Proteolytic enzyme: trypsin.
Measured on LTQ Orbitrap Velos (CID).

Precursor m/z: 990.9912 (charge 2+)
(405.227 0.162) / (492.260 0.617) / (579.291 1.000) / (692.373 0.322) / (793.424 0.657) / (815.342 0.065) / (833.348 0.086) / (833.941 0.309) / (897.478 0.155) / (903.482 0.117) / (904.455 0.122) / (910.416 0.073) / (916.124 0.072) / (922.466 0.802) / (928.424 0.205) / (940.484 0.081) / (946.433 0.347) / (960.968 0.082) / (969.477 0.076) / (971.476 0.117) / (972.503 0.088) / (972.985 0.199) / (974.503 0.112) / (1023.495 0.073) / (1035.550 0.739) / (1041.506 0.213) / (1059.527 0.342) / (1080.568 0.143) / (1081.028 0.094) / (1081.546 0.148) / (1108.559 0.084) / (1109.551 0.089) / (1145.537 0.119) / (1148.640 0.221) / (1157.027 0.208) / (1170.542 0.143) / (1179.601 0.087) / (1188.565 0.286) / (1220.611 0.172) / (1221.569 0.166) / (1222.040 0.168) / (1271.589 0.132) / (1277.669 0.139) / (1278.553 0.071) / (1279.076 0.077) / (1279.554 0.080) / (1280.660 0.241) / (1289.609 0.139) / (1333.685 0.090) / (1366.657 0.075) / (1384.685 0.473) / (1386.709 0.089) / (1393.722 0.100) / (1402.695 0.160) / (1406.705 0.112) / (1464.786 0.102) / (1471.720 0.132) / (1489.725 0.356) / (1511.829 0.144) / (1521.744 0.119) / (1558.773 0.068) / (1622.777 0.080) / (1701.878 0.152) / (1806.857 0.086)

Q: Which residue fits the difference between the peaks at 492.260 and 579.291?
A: A gap of 87.031 fits serine (S), residue mass 87.032.

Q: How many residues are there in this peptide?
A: Length: 18 residues.

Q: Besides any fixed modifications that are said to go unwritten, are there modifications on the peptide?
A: No reportable modification.

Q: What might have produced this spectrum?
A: GSTLTDEEIIETISSMVR
Conf.: secure

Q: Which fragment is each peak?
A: 405.227 [y3], 492.260 [y4], 579.291 [y5], 692.373 [y6], 793.424 [y7], 922.466 [y8], 1035.550 [y9], 1148.640 [y10], 1277.669 [y11], 1406.705 [y12], 1521.744 [y13], 1622.777 [y14], 833.348 [b8], 946.433 [b9], 1059.527 [b10], 1188.565 [b11], 1289.609 [b12], 1402.695 [b13], 1489.725 [b14], 1806.857 [b17], 904.455 [y8-H2O], 815.342 [b8-H2O], 928.424 [b9-H2O], 1041.506 [b10-H2O], 1170.542 [b11-H2O], 1271.589 [b12-H2O], 1384.685 [b13-H2O], 1471.720 [b14-H2O]

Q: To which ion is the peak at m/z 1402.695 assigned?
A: The annotation at m/z 1402.695 is b13, which stands for the first 13 residues (GSTLTDEEIIETI), charge 1+.